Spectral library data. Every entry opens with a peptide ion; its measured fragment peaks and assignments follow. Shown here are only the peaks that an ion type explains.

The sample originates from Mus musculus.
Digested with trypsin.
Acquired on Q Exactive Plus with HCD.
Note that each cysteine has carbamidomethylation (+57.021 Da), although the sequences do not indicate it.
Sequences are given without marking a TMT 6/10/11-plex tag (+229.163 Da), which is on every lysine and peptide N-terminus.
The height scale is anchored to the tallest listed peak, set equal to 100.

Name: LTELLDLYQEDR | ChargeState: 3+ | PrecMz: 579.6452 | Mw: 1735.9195
| mass | RelativeIntensity | ion |
| --- | --- | --- |
| 136.0754 | 100 | immonium Y |
| 573.3427 | 59 | b(3) |
| 686.4264 | 34 | b(4) |
| 175.1185 | 33 | y(1) |
| 230.1695 | 31 | tag ion |
| 914.5358 | 24 | b(6) |
| 710.3075 | 21 | y(5) |
| 547.2458 | 19 | y(4) |
| 290.1450 | 17 | y(2) |
| 343.2530 | 13 | b(1) |
| 444.3008 | 11 | b(2) |
| 823.3893 | 10 | y(6) |
| 938.4199 | 9 | y(7) |
| 201.1227 | 9 | int(LD-CO) |
| 229.1177 | 9 | int(LD) |
| 419.1858 | 8 | y(3) |
| 545.3478 | 8 | a(3) |
| 530.2181 | 8 | y(4)-NH3 |
| 315.2582 | 7 | a(1) |
| 158.0917 | 7 | y(1)-NH3 |
| 658.4305 | 6 | a(4) |
Confidence: almost certain

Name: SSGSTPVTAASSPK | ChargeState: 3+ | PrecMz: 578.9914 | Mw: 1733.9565
| mass | RelativeIntensity | ion |
| --- | --- | --- |
| 473.3270 | 100 | y(2) |
| 649.3333 | 98 | b(5) |
| 280.1646 | 50 | int(TPV-H2O) |
| 230.1694 | 34 | tag ion |
| 631.3227 | 32 | b(5)-H2O |
| 647.3904 | 29 | y(4) |
| 376.2744 | 29 | y(1) |
| 169.1330 | 22 | int(PV-CO) |
| 560.3589 | 20 | y(3) |
| 845.4536 | 17 | b(7) |
| 237.1670 | 16 | y(2)++ |
| 548.2858 | 16 | b(4) |
| 173.0916 | 16 | int(TA) |
| 621.3389 | 15 | a(5) |
| 718.4282 | 13 | y(5) |
| 298.1750 | 12 | int(TPV) |
| 145.0967 | 9 | int(TA-CO) |
| 197.1278 | 9 | int(PV) |
| 817.4586 | 7 | a(7) |
| 530.2762 | 7 | b(4)-H2O |
| 789.4647 | 6 | y(6) |
| 928.4893 | 6 | b(8)-H2O |
| 946.4989 | 5 | b(8) |
| 461.2547 | 5 | b(3) |
Confidence: almost certain

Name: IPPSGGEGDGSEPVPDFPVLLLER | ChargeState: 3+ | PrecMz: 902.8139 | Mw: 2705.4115
| mass | RelativeIntensity | ion |
| --- | --- | --- |
| 343.2532 | 100 | b(1) |
| 169.1330 | 75 | int(PV-CO) |
| 213.0863 | 72 | int(PD) |
| 1198.6798 | 58 | y(10) |
| 986.5995 | 48 | y(8) |
| 839.5332 | 46 | y(7) |
| 230.1695 | 42 | tag ion |
| 315.2583 | 31 | a(1) |
| 175.1185 | 30 | y(1) |
| 197.1279 | 29 | int(PV) |
| 1394.8007 | 23 | y(12) |
| 360.1541 | 22 | int(PDF) |
| 185.0916 | 18 | int(PS) |
| 102.0551 | 16 | immonium E |
| 1312.6187 | 16 | b(12) |
| 624.3899 | 16 | b(4) |
| 867.4735 | 14 | b(7) |
| 310.2115 | 14 | int(PVL) |
| 738.4316 | 13 | b(6) |
| 417.2443 | 13 | y(3) |
| 525.2290 | 13 | int(PPSGGE) |
| 643.4117 | 12 | y(5) |
| 530.3281 | 10 | y(4) |
| 681.4112 | 10 | b(5) |
| 187.0708 | 9 | int(GE) |
| 1039.5219 | 9 | b(9) |
| 1101.6259 | 8 | y(9) |
| 742.4793 | 8 | y(6) |
| 599.8434 | 8 | y(10)++ |
| 423.2952 | 8 | int(PVLL) |
| 440.3057 | 8 | b(2) |
| 304.1606 | 7 | y(2) |
| 120.0807 | 7 | immonium F |
| 173.0552 | 7 | int(GD) |
Confidence: highly likely

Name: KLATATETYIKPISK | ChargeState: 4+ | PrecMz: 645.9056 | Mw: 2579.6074
| mass | RelativeIntensity | ion |
| --- | --- | --- |
| 230.1693 | 100 | tag ion |
| 673.4417 | 61 | y(4) |
| 136.0753 | 44 | immonium Y |
| 637.8876 | 31 | b(8)++ |
| 463.3060 | 29 | y(2) |
| 376.2744 | 28 | y(1) |
| 636.7288 | 22 | b(11)+++ |
| 587.3616 | 20 | b(7)++ |
| 386.2781 | 17 | b(3)++ |
| 445.2956 | 16 | y(2)-H2O |
| 436.8001 | 16 | b(4)++ |
| 350.7585 | 14 | b(2)++ |
| 628.8809 | 13 | b(8)-H2O++ |
| 641.6551 | 11 | precursor-NH3++++ |
| 704.4479 | 10 | y(8)++ |
| 522.8427 | 10 | b(6)++ |
| 294.2163 | 8 | b(1)++ |
Confidence: almost certain

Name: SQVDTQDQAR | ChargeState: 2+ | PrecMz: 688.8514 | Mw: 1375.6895
| mass | RelativeIntensity | ion |
| --- | --- | --- |
| 374.2144 | 100 | y(3) |
| 230.1701 | 80 | tag ion |
| 659.3555 | 77 | b(4) |
| 175.1189 | 66 | y(1) |
| 718.3475 | 63 | y(6) |
| 445.2606 | 41 | b(2) |
| 1003.4880 | 33 | b(7) |
| 317.2021 | 26 | b(1) |
| 158.0923 | 26 | y(1)-NH3 |
| 544.3283 | 23 | b(3) |
| 244.0923 | 15 | int(QD) |
| 289.2071 | 15 | a(1) |
| 417.2655 | 12 | a(2) |
| 101.0714 | 12 | immonium Q |
| 229.1294 | 12 | y(2)-NH3 |
| 760.4033 | 12 | b(5) |
| 516.3342 | 12 | a(3) |
| 246.1563 | 11 | y(2) |
| 888.4670 | 10 | b(6) |
| 357.1878 | 10 | y(3)-NH3 |
| 833.3737 | 10 | y(7) |
| 932.4389 | 10 | y(8) |
| 489.2415 | 9 | y(4) |
| 356.2043 | 9 | y(3)-H2O |
Confidence: almost certain